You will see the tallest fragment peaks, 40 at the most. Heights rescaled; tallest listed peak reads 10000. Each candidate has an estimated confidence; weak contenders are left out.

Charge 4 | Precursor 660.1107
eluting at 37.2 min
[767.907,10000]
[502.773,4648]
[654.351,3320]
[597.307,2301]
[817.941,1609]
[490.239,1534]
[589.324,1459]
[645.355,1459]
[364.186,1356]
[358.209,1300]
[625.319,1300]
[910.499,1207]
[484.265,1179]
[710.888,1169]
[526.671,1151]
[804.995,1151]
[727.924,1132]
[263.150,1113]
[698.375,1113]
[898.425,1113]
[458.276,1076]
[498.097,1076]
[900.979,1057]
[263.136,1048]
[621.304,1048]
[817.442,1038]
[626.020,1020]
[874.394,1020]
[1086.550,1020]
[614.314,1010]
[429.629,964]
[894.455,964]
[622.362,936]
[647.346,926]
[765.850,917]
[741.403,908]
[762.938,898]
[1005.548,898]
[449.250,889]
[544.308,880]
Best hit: TLPHPNLHGPEILDVPSTVQKTPF
Estimated confidence: strong
Modified residues: none | Molecular formula: C121H189N31O35 | Monoisotopic mass: 2636.3962 Da | Error: +6.6 ppm | Explained intensity: 46% | Backbone bonds with an ion: 8 of 23 | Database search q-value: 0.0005 | Protein match: Fibronectin (Fn1, P11276) | Species: Mus musculus | Neutral mass: 2636.414 Da | Residues the ladder does not order: T1-H4, P5-H8, P10-E11, I12-D14, P16-K21, P23-F24
Labelled peaks: 263.136 [y2], 358.209 [internal QKT], 364.186 [y3], 449.250 [b4], 484.265 [b9 2+], 502.773 [y9 2+], 597.307 [b11 2+], 767.907 [b14 2+], 817.442 [b15 2+], 817.941 [b15 2+ M+1], 900.979 [b17-NH3 2+], 910.499 [b8]

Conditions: The sample material stems from Mus musculus. Recorded for this sample: material: plasma; extract: endogenous peptide extract. Undigested sample; no protease applied. Which instrument? timsTOF HT.